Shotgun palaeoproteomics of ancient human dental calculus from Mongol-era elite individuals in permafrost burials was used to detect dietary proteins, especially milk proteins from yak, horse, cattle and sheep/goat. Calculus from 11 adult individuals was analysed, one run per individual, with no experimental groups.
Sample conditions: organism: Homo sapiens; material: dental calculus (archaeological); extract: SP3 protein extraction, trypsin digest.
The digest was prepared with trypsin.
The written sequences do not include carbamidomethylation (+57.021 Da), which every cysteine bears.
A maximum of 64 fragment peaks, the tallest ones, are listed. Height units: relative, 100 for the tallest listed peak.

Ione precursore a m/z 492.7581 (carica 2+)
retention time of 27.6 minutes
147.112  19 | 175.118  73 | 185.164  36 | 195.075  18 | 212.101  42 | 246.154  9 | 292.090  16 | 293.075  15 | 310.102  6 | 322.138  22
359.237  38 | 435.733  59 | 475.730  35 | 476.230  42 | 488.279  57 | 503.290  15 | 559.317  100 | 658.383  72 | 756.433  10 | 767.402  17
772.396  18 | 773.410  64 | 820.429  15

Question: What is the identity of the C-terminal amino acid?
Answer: R, arginine.

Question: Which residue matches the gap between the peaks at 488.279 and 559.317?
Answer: The spacing comes out at 71.038. That corresponds to alanine (A), residue mass 71.037.

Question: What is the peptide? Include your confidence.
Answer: NPDVAELAR 0.99

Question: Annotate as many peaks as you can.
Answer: 175.118 = y1; 195.075 = b2-17; 212.101 = b2; 246.154 = y2; 310.102 = b3-17; 359.237 = y3; 435.733 = y8^2+; 488.279 = y4; 559.317 = y5; 658.383 = y6; 773.410 = y7